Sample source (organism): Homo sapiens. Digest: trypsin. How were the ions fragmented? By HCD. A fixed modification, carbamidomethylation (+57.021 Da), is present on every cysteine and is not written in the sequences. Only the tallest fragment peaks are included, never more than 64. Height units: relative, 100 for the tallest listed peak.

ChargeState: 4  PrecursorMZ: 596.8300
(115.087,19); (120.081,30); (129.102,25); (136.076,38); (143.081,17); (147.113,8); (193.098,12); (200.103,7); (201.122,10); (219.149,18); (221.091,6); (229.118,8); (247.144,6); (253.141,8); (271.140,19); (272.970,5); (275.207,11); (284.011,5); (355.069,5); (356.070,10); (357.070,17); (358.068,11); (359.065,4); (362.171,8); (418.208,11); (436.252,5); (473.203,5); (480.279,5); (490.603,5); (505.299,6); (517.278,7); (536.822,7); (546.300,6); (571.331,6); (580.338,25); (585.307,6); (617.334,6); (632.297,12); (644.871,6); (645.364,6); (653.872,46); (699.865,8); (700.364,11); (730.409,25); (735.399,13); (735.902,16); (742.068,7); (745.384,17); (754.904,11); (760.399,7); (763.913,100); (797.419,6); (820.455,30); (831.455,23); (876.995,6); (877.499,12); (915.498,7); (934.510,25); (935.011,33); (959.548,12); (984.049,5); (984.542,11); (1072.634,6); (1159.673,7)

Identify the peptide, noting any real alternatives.
  AAQFVDLLGYFSLKTPQTEKK	0.90

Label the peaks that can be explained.
y1 147.113
y2 275.207
y4 505.299
y6 730.409
y7 831.455
y8 959.548
y8++ 480.279
y9 1072.634
y9++ 536.822
y10 1159.673
y10++ 580.338
y11++ 653.872
y11+++ 436.252
y12++ 735.399
y12+++ 490.603
y13++ 763.913
y14++ 820.455
y15++ 876.995
y16++ 934.510
y17++ 984.049
b2 143.081
b3 271.140
b4 418.208
b5 517.278
b6 632.297
b7 745.384
b9 915.498
y1-H2O 129.102
y10-H2O++ 571.331
y11-H2O++ 644.871
y11-NH3++ 645.364
y13-H2O++ 754.904
a2 115.087
int. GY-CO 193.098
int. AQ 200.103
int. SL 201.122
int. FV-CO 219.149
int. GY 221.091
int. DL 229.118
int. FV 247.144
int. FVD 362.171
Imm-F 120.081
Imm-Y 136.076
y12++ isotope 735.902
y16++ isotope 935.011
y17++ isotope 984.542

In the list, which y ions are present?
y1, y2, y4, y6, y7, y8, y9, y10, y11, y12, y13, y14, y15, y16 and y17.

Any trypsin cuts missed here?
2, on the C-terminal side of K14 and K20.

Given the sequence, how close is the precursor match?
From the calculated m/z, 596.8270, an error of +5.1 ppm follows.